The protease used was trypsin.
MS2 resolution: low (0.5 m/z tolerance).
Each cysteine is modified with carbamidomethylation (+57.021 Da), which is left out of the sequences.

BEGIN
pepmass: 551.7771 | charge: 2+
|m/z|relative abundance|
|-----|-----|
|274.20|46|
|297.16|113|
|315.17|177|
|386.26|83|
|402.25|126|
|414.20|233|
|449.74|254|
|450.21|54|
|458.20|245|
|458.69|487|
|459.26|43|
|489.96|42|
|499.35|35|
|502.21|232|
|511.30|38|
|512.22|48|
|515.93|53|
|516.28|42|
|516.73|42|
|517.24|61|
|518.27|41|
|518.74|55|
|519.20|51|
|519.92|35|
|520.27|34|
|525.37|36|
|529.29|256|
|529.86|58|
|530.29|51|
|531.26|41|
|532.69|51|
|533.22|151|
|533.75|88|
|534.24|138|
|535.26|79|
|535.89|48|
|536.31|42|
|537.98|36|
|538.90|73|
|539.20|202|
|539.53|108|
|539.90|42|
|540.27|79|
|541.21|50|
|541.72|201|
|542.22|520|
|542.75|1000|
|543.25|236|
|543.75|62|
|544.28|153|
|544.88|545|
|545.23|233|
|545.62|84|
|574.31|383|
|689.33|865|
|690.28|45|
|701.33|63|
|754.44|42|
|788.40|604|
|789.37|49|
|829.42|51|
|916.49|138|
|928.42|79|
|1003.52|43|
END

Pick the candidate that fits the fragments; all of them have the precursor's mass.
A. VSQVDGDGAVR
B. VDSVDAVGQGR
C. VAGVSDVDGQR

Selected: A, VSQVDGDGAVR.

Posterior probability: 99%
Peaks accounted for:
- 274.20: y(2)
- 297.16: b(3)-18
- 315.17: b(3)
- 386.26: a(4)
- 402.25: y(4)
- 414.20: b(4)
- 449.74: y(9)-18^2+
- 458.69: y(9)^2+
- 499.35: y(5)-18
- 502.21: y(10)^2+
- 511.30: b(5)-18
- 512.22: b(5)-17
- 517.24: y(5)
- 529.29: b(5)
- 542.75: prec-18^2+
- 574.31: y(6)
- 689.33: y(7)
- 690.28: y(7) isotope
- 701.33: b(7)
- 788.40: y(8)
- 789.37: y(8) isotope
- 829.42: b(9)
- 916.49: y(9)
- 928.42: b(10)
- 1003.52: y(10)